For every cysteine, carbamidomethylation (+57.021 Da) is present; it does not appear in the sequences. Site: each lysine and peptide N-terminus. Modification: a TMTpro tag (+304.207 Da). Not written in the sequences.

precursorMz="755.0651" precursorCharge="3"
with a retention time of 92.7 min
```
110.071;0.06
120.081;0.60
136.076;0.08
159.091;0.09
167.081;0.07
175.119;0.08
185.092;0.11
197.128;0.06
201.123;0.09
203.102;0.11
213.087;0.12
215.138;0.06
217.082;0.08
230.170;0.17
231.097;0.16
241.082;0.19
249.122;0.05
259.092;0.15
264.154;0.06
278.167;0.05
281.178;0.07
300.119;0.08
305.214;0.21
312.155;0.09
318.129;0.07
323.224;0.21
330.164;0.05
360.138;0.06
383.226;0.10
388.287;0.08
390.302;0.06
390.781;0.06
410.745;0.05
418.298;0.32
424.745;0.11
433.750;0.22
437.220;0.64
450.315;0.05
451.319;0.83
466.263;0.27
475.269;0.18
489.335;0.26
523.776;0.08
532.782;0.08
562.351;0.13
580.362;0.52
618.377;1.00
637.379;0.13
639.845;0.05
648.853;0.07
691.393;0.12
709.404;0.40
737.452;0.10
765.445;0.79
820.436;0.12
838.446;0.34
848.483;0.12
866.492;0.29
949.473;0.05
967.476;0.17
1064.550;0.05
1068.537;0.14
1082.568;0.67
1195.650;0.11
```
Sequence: IAEFTTN(+0.98)LTEEEEK (near certain)
Modifications: deamidation on N7 | Precursor mass error: -1.3 ppm | Explained intensity: 72% | Bonds covered: 11 of 13 | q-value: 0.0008 | Protein match: Myosin-9 (MYH9, P35579) | Precursor neutral mass: 2262.173 Da | Order taken from the database: T6-N7, T9-E10
Fragment assignments:
```
110.071;0.06 ?
120.081;0.60 imm(F)
136.076;0.08 ?
159.091;0.09 ?
167.081;0.07 ?
175.119;0.08 ?
185.092;0.11 int. TT-H2O
197.128;0.06 int. LT-H2O
201.123;0.09 ?
203.102;0.11 int. TT
213.087;0.12 int. TE-H2O
215.138;0.06 int. LT
217.082;0.08 int. TN(+0.98)
230.170;0.17 ?
231.097;0.16 int. TE
241.082;0.19 int. EE-H2O
249.122;0.05 int. FT
259.092;0.15 int. EE
264.154;0.06 ?
278.167;0.05 ?
281.178;0.07 ?
300.119;0.08 int. TTN(+0.98)-H2O
305.214;0.21 whole tag
312.155;0.09 int. TN(+0.98)L-H2O
318.129;0.07 int. TTN(+0.98)
323.224;0.21 ?
330.164;0.05 int. TN(+0.98)L
360.138;0.06 int. TEE
383.226;0.10 ?
388.287;0.08 ?
390.302;0.06 a1+
390.781;0.06 ?
410.745;0.05 ?
418.298;0.32 b1+
424.745;0.11 ?
433.750;0.22 ?
437.220;0.64 ?
450.315;0.05 ?
451.319;0.83 y1+
466.263;0.27 ?
475.269;0.18 ?
489.335;0.26 b2+
523.776;0.08 ?
532.782;0.08 ?
562.351;0.13 y2-H2O+
580.362;0.52 y2+
618.377;1.00 b3+
637.379;0.13 ?
639.845;0.05 ?
648.853;0.07 ?
691.393;0.12 y3-H2O+
709.404;0.40 y3+
737.452;0.10 a4+
765.445;0.79 b4+
820.436;0.12 y4-H2O+
838.446;0.34 y4+
848.483;0.12 b5-H2O+
866.492;0.29 b5+
949.473;0.05 y5-H2O+
967.476;0.17 ?
1064.550;0.05 b7-H2O+
1068.537;0.14 y6+
1082.568;0.67 b7+
1195.650;0.11 b8+
```

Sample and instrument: Taxonomy: Homo sapiens. Digestion was done with trypsin. The measurements used Orbitrap Exploris 480 as the mass spectrometer and HCD for fragmentation.